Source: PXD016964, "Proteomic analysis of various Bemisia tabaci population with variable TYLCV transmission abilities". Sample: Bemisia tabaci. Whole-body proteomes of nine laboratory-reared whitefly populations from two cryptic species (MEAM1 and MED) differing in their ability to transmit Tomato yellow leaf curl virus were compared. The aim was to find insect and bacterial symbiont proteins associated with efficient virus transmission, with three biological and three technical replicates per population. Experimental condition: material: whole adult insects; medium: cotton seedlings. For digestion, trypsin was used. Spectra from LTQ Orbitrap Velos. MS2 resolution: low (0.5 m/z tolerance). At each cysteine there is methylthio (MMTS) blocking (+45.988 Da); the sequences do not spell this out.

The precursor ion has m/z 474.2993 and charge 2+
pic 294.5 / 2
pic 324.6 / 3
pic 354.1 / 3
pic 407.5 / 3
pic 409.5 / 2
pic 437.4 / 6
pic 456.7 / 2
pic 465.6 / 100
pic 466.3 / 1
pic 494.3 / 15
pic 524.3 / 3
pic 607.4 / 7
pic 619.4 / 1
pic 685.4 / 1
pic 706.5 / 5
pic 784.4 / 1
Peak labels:
b4-NH3+ 437.4
p-H2O++ 465.6
y4+ 494.3
b5-NH3+ 524.3
y5+ 607.4
y6+ 706.5
Proposed peptides: {"QIVLSLFK": 0.99}
Formula: C46H78N10O11 | Error: -1.2 ppm | Explained intensity: 87% | Bond coverage: 3 of 7 | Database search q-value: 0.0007 | Protein's organism: Bemisia tabaci | Measured neutral mass: 946.584 Da | Residues whose order the peaks leave open: Q1-I2, S5-K8